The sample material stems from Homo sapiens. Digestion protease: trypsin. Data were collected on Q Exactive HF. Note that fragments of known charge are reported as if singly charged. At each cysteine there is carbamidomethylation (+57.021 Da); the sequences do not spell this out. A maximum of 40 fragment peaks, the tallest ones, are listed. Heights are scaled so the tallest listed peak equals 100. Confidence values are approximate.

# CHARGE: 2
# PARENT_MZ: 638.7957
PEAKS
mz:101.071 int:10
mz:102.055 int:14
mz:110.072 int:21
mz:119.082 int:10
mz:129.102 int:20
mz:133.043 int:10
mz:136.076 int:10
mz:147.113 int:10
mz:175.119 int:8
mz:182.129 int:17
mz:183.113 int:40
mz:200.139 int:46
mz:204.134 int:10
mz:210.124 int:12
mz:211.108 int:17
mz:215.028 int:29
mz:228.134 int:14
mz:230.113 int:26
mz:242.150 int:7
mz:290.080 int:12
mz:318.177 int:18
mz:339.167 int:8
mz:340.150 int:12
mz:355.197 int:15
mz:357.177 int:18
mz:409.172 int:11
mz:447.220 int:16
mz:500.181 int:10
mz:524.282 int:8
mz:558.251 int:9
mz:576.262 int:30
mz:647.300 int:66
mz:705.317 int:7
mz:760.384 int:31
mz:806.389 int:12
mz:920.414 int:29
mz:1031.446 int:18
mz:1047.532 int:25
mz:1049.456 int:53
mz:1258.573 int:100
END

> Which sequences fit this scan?
QVECLAEENGK (confidence 99%)

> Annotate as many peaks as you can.
  101.071 a1
  102.055 immonium E
  129.102 y1-H2O
  133.043 immonium C(cam)
  147.113 y1
  200.139 a2
  204.134 y2
  210.124 b2-H2O
  211.108 b2-NH3
  228.134 b2
  290.080 EC internal
  318.177 y3
  339.167 b3-H2O
  340.150 b3-NH3
  357.177 b3
  447.220 y4
  500.181 b4-NH3
  558.251 y5-H2O
  576.262 y5
  647.300 y6
  760.384 y7
  920.414 y8
  1031.446 y9-H2O
  1049.456 y9

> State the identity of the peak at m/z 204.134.
The peak at m/z 204.134 is y2: the last 2 residues (GK), charge 1+.

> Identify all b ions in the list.
b2 and b3.

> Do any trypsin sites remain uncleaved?
Zero missed sites.